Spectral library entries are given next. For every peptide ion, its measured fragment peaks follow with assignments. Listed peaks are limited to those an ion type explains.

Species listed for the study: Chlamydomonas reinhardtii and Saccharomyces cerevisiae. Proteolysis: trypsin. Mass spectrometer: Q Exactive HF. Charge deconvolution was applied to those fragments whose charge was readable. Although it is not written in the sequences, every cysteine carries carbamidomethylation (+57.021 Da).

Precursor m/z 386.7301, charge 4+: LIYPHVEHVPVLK
110.072 : 54 [immonium H]
129.102 : 65 [y(1)-H2O]
130.086 : 24 [y(1)-NH3]
136.076 : 89 [immonium Y]
147.113 : 50 [y(1)]
199.181 : 65 [a(2)]
227.177 : 17 [b(2)]
228.663 : 24 [y(4) 2+]
242.187 : 9 [y(2)-H2O]
260.197 : 56 [y(2)]
310.214 : 17 [internal-PVL]
359.266 : 10 [y(3)]
366.177 : 17 [internal-HVE]
456.318 : 100 [y(4)]
463.230 : 7 [internal-PHVE]
600.292 : 46 [internal-PHVEH]
699.357 : 27 [internal-PHVEHV]
821.490 : 10 [y(7)]
920.552 : 10 [y(8)]
1057.616 : 15 [y(9)]
1154.673 : 11 [y(10)]
Match probability: 0.99

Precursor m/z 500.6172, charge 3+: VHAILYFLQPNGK
110.072 : 11 [immonium H]
120.081 : 92 [immonium F]
129.102 : 24 [y(1)-H2O]
130.086 : 9 [y(1)-NH3]
136.076 : 51 [immonium Y]
147.113 : 15 [y(1)]
204.135 : 13 [y(2)]
209.105 : 6 [internal-HA]
212.103 : 9 [internal-PN]
237.135 : 13 [b(2)]
242.150 : 8 [internal-LQ]
283.143 : 7 [internal-YF-CO]
301.150 : 6 [y(3)-NH3]
308.171 : 27 [b(3)]
311.142 : 4 [internal-YF]
318.178 : 12 [y(3)]
322.186 : 6 [internal-HAI]
393.262 : 5 [a(4)]
398.203 : 15 [y(4)-NH3]
415.230 : 100 [y(4)]
421.255 : 26 [b(4)]
435.270 : 9 [internal-HAIL]
506.345 : 7 [a(5)]
526.262 : 43 [y(5)-NH3]
534.339 : 35 [b(5)]
543.289 : 8 [y(5)]
656.374 : 19 [y(6)]
669.405 : 8 [a(6)]
697.403 : 47 [b(6)]
803.442 : 8 [y(7)]
816.472 : 6 [a(7)]
844.471 : 23 [b(7)]
Match probability: 0.99

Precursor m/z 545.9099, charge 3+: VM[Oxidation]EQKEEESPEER
175.119 : 100 [y(1)]
183.114 : 15 [b(2)-CH4SO]
247.111 : 33 [b(2)]
265.632 : 38 [y(4) 2+]
415.196 : 45 [y(3)-H2O]
530.260 : 69 [y(4)]
617.290 : 55 [y(5)]
746.317 : 21 [y(6)]
875.370 : 43 [y(7)]
1004.411 : 47 [y(8)]
Match probability: 0.99

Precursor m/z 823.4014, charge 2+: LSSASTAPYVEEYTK
129.102 : 17 [y(1)-H2O]
130.087 : 7 [y(1)-NH3]
136.076 : 8 [immonium Y]
147.113 : 9 [y(1)]
159.077 : 5 [internal-SA]
173.129 : 10 [a(2)]
183.114 : 7 [b(2)-H2O]
201.123 : 12 [b(2)]
228.098 : 9 [internal-SSA-H2O]
246.111 : 3 [internal-SSA]
261.124 : 5 [internal-PY]
270.145 : 20 [b(3)-H2O]
288.156 : 5 [b(3)]
341.182 : 7 [b(4)-H2O]
411.221 : 13 [y(3)]
489.236 : 5 [internal-PYVE]
540.268 : 11 [y(4)]
669.307 : 14 [y(5)]
768.382 : 7 [y(6)]
814.398 : 4 [precursor-H2O 2+]
1028.492 : 100 [y(8)]
1099.533 : 26 [y(9)]
1200.580 : 13 [y(10)]
1287.620 : 15 [y(11)]
Match probability: 0.99

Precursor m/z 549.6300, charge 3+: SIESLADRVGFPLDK
120.081 : 11 [immonium F]
129.102 : 10 [y(1)-H2O]
130.087 : 7 [y(1)-NH3]
147.113 : 12 [y(1)]
173.129 : 100 [a(2)]
199.072 : 3 [internal-ES-H2O]
201.124 : 19 [b(2)]
215.139 : 3 [internal-IE-CO]
217.082 : 2 [internal-ES]
243.132 : 3 [internal-IE]
244.130 : 2 [y(2)-H2O]
262.140 : 15 [y(2)]
312.155 : 2 [b(3)-H2O]
326.172 : 7 [internal-PLD]
330.166 : 2 [b(3)]
466.273 : 2 [y(8) 2+]
472.276 : 16 [y(4)]
676.367 : 3 [y(6)]
1046.559 : 2 [y(9)]
1117.601 : 10 [y(10)]
1230.684 : 6 [y(11)]
1317.716 : 18 [y(12)]
1428.753 : 13 [y(13)-H2O]
1446.758 : 44 [y(13)]
Match probability: 0.99

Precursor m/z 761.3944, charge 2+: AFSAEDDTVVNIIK
120.081 : 67 [immonium F]
129.102 : 13 [y(1)-H2O]
130.086 : 9 [y(1)-NH3]
131.082 : 17 [internal-SA-CO]
147.113 : 24 [y(1)]
159.077 : 25 [internal-SA]
191.118 : 100 [a(2)]
199.182 : 7 [internal-II-CO]
201.088 : 6 [internal-AE]
214.120 : 5 [internal-VN]
219.113 : 51 [b(2)]
227.176 : 4 [internal-II]
235.108 : 7 [internal-FS]
260.196 : 18 [y(2)]
288.136 : 44 [b(3)-H2O]
306.144 : 23 [b(3)]
327.202 : 6 [internal-VNI]
359.169 : 14 [b(4)-H2O]
373.282 : 6 [y(3)]
426.269 : 4 [internal-VVNI]
470.293 : 11 [y(4)-NH3]
487.324 : 31 [y(4)]
586.395 : 33 [y(5)]
685.461 : 12 [y(6)]
786.507 : 19 [y(7)]
901.533 : 18 [y(8)]
1016.564 : 56 [y(9)]
1127.585 : 6 [y(10)-H2O]
1145.607 : 39 [y(10)]
1216.648 : 23 [y(11)]
1303.673 : 39 [y(12)]
Match probability: 0.99